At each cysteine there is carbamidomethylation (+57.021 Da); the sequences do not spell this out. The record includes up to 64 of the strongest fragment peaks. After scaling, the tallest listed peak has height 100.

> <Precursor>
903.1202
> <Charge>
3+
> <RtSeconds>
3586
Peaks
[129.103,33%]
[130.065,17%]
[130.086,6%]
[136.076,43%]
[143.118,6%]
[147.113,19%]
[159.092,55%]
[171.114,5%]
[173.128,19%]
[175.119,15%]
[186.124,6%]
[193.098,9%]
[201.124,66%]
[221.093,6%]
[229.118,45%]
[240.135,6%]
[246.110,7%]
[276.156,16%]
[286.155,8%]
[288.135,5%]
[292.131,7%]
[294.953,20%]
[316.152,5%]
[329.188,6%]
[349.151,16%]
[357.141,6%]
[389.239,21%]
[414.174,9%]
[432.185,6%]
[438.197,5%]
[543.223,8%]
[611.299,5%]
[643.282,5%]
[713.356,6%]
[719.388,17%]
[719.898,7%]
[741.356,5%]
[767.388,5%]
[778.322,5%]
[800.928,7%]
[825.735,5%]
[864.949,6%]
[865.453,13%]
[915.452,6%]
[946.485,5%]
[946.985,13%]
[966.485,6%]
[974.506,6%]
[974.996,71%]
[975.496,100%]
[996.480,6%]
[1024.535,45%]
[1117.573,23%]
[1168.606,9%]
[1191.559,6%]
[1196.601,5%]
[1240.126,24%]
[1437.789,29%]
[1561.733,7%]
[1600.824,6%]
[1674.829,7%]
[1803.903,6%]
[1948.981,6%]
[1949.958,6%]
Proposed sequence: VQ(deam)SGTWVGYQYPGYRGLQ(deam)YLLEK, probability 0.98
Calculated monoisotopic mass: 2706.3330 Da
Intensity explained: 76%
Bonds covered: 12 of 22
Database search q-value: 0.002
Measured neutral mass: 2706.339 Da
Order not fixed by the main ion series: V1-Q2, G4-T5, P12-L20
Peak annotations:
y1-H2O 129.103
y1-NH3 130.086
imm(Y) 136.076
internal-GL-CO 143.118
y1 147.113
imm(W) 159.092
internal-GL 171.114
internal-GY-CO 193.098
a2 201.124
internal-GY 221.093
b2 229.118
internal-SGT 246.110
y2 276.156
internal-WV 286.155
internal-TW 288.135
internal-YQ 292.131
b3 316.152
internal-GYQ 349.151
y3 389.239
internal-SGTW 432.185
b6-NH3 643.282
y12++ 719.388
b7-H2O 741.356
y13++ 800.928
y14++ 864.949
y15++ 946.485
y16-NH3++ 966.485
y16++ 974.996
y16++ M+1 975.496
y17++ 1024.535
y18++ 1117.573
y20++ 1196.601
y21++ 1240.126
y12 1437.789
y13 1600.824
y16 1948.981

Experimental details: Biological source: Homo sapiens. Conditions of this sample: material: lens fiber cells; extract: urea-insoluble fraction; lens region: inner nucleus. Proteins were subjected to digestion with trypsin. Acquisition: HCD on Q Exactive.